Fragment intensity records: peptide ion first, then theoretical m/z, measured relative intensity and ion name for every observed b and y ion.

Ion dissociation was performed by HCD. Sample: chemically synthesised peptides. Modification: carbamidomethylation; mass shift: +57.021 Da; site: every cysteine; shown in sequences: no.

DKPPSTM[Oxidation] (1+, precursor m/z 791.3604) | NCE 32
166.053;20 <y1>
244.129;30 <b2>
267.101;20 <y2>
341.182;40 <b3>
451.186;80 <y4>
548.238;999 <y5>
626.314;30 <b6>
676.333;20 <y6>

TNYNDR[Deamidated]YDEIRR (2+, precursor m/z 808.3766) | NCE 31
175.119;849 <y1>
216.098;539 <b2>
379.161;90 <b3>
426.222;100 <y6(2+)>
444.304;320 <y3>
504.765;959 <y7(2+)>
573.347;999 <y4>
608.231;300 <b5>
688.374;170 <y5>
700.831;180 <y10(2+)>
851.437;380 <y6>
1008.522;70 <y7>

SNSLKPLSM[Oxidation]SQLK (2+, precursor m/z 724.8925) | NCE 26
147.113;50 <y1>
202.082;100 <b2>
289.114;200 <b3>
402.198;150 <b4>
524.297;100 <y9(2+)>
624.355;100 <y11(2+)>
709.355;50 <y6>
919.492;999 <y8>
1047.587;150 <y9>

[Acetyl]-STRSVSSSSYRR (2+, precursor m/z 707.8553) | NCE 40
175.119;999 <y1>
331.220;10 <y2>
387.199;120 <b3>
474.231;40 <b4>
514.760;20 <y9(2+)>
573.299;40 <b5>
620.799;140 <b11(2+)>
660.331;60 <b6>
747.363;30 <b7>
834.395;30 <b8>
842.411;20 <y7>
921.427;70 <b9>
1028.512;20 <y9>
1084.491;30 <b10>
1240.592;30 <b11>

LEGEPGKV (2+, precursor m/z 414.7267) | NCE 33
118.086;40 <y1>
200.631;20 <y4(2+)>
243.134;230 <b2>
246.181;160 <y2>
300.155;70 <b3>
303.203;110 <y3>
400.255;999 <y4>
429.198;10 <b4>
529.298;20 <y5>
586.320;210 <y6>
715.362;160 <y7>

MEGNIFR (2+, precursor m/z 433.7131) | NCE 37
175.119;500 <y1>
261.090;90 <b2>
318.112;20 <b3>
322.187;250 <y2>
368.193;60 <y6(2+)>
435.271;90 <y3>
549.314;80 <y4>
606.336;999 <y5>
735.378;619 <y6>

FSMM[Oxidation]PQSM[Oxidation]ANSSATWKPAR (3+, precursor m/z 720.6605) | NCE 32
175.119;340 <y1>
235.108;170 <b2>
343.209;509 <y3>
366.148;130 <b3>
471.304;230 <y4>
513.184;160 <b4>
657.383;210 <y5>
711.843;310 <y13(2+)>
758.431;240 <y6>
824.399;999 <y15(2+)>
829.468;110 <y7>
916.500;180 <y8>
1003.532;200 <y9>
1117.575;180 <y10>
1188.612;240 <y11>

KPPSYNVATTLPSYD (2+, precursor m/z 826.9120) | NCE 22
226.155;20 <b2>
297.108;80 <y2>
384.140;10 <y3>
481.193;999 <y4>
586.819;30 <b11(2+)>
594.277;70 <y5>
635.346;30 <b12(2+)>
678.862;30 <b13(2+)>
695.325;30 <y6>
760.393;50 <b14(2+)>
786.414;30 <b7>
796.372;20 <y7>
857.452;30 <b8>
867.409;10 <y8>
958.499;40 <b9>
1059.547;70 <b10>
1172.631;739 <b11>
1356.716;30 <b13>

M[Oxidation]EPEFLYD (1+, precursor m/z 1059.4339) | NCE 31
277.085;999 <b2>
297.108;440 <y2>
503.181;609 <b4>
650.249;390 <b5>
763.333;260 <b6>
783.356;370 <y6>

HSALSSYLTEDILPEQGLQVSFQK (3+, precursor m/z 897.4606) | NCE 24
147.113;60 <y1>
275.171;50 <y2>
409.219;40 <b4>
422.240;70 <y3>
430.219;40 <b8(2+)>
480.743;170 <b9(2+)>
509.272;160 <y4>
545.264;40 <b10(2+)>
583.283;70 <b6>
602.778;310 <b11(2+)>
608.340;90 <y5>
630.833;789 <y11(2+)>
659.320;190 <b12(2+)>
687.375;170 <y12(2+)>
715.862;70 <b13(2+)>
736.399;50 <y6>
746.347;120 <b7>
859.431;270 <b8>
906.504;150 <y8>
921.449;60 <b17(2+)>
960.479;70 <b9>
1034.563;50 <y9>
1089.521;60 <b10>
1091.555;60 <b20(2+)>
1163.605;50 <y10>
1204.548;689 <b11>
1260.658;999 <y11>
1317.632;589 <b12>
1373.742;80 <y12>
1430.716;639 <b13>
1656.812;30 <b15>

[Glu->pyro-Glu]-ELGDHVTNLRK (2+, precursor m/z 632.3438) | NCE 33
147.113;50 <y1>
225.123;60 <b2>
303.214;80 <y2>
397.172;10 <b4>
416.298;80 <y3>
434.262;639 <y7(2+)>
491.775;50 <y8(2+)>
520.286;110 <y9(2+)>
530.341;180 <y4>
534.231;779 <b5>
559.291;340 <b10(2+)>
631.389;999 <y5>
633.299;250 <b6>
730.457;480 <y6>
734.347;50 <b7>
848.390;40 <b8>
867.516;70 <y7>
961.474;30 <b9>
1039.564;10 <y9>

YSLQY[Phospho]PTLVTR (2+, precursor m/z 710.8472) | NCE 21
175.119;30 <y1>
251.103;70 <b2>
276.167;130 <y2>
364.187;30 <b3>
375.235;110 <y3>
488.319;20 <y4>
492.245;180 <b4>
529.258;430 <y8(2+)>
585.800;999 <y9(2+)>
589.367;10 <y5>
629.316;200 <y10(2+)>
686.420;789 <y6>
735.275;420 <b5>
929.449;430 <y7>
1046.459;40 <b8>
1057.508;90 <y8>
1145.528;60 <b9>
1170.592;50 <y9>
1246.576;10 <b10>
1257.624;10 <y10>

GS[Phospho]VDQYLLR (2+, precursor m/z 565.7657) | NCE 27
175.119;200 <y1>
225.027;20 <b2>
288.203;220 <y2>
401.287;250 <y3>
404.222;10 <y6(2+)>
453.756;10 <y7(2+)>
564.350;450 <y4>
692.409;340 <y5>
807.436;999 <y6>
906.504;50 <y7>

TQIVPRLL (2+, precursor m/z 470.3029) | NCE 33
230.114;589 <b2>
249.674;10 <y4(2+)>
343.198;100 <b3>
401.287;20 <y3>
498.340;500 <y4>
597.408;460 <y5>
710.492;999 <y6>
838.551;20 <y7>